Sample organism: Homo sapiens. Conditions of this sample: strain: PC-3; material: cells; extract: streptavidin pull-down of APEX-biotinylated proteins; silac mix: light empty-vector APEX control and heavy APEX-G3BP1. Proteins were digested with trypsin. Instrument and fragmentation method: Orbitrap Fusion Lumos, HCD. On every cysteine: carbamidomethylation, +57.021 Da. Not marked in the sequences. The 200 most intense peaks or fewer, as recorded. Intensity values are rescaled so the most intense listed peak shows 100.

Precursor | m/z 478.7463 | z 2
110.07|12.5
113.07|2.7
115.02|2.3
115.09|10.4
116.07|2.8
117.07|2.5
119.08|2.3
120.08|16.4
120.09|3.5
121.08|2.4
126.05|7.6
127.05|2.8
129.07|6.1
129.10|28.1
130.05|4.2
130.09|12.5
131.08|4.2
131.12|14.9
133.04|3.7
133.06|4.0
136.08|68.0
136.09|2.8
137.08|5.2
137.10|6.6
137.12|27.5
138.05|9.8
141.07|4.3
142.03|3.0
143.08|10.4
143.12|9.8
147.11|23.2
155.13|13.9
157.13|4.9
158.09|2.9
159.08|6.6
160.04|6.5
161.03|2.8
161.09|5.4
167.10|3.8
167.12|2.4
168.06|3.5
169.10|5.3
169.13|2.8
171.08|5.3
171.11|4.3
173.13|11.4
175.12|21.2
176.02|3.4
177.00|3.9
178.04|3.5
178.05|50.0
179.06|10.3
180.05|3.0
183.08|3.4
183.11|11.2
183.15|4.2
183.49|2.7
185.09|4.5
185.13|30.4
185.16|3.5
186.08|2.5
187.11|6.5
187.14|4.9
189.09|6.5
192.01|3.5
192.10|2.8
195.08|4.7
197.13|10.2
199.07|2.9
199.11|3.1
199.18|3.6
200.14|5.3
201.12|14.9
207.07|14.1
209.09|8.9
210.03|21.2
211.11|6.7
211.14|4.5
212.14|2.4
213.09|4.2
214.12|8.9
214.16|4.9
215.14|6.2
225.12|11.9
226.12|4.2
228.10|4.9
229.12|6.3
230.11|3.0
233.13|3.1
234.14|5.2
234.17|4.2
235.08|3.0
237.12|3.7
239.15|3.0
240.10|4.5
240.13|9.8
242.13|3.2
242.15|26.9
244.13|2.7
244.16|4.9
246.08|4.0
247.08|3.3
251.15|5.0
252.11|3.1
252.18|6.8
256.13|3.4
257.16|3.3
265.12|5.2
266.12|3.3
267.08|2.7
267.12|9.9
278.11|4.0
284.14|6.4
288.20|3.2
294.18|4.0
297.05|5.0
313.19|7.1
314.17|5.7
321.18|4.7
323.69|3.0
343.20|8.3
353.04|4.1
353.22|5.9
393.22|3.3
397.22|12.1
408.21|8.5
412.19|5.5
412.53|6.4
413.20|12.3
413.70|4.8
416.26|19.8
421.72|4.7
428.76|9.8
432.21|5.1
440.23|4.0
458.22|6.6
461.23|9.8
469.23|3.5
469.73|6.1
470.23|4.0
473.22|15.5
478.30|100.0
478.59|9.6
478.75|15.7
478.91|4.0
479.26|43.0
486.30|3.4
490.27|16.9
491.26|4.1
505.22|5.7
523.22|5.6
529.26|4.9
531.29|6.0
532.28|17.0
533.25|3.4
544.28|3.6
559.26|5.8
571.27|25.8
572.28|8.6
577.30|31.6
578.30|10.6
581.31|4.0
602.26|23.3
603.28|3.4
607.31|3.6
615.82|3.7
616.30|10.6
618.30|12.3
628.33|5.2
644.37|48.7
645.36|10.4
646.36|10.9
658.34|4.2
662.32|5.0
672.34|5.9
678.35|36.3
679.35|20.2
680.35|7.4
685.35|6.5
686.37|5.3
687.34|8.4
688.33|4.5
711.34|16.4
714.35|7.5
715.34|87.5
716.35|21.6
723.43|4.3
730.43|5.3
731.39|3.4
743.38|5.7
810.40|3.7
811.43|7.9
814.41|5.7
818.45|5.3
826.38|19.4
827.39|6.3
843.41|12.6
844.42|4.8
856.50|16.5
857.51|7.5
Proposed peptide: LQLECQR(+10)
Assignment confidence: confident
Chemical formula: C32[13C]6H67N9[15N]4O13S
Calculated monoisotopic mass: 955.4785 Da
Error: -0.4 ppm
Bond coverage: 6 of 6
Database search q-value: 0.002
Protein match: Scaffold attachment factor B2 (SAFB2, Q14151)
Species: Homo sapiens
Neutral mass: 955.478 Da
Fragment ions: 715.34 is y5, 185.13 is y1, 242.15 is b2, 602.26 is y4, 716.35 is y5 M+1, 826.38 is y6-NH3, 478.75 is precursor 2+, 473.22 is y3, 843.41 is y6, 413.20 is y6-H2O 2+, 225.12 is b2-NH3, 313.19 is y2, 827.39 is y6-NH3 M+1, 214.16 is a2, 413.70 is y6-H2O 2+ M+1, 844.42 is y6 M+1, 470.23 is precursor-NH3 2+, 133.04 is C(cam) immonium, 167.12 is y1-H2O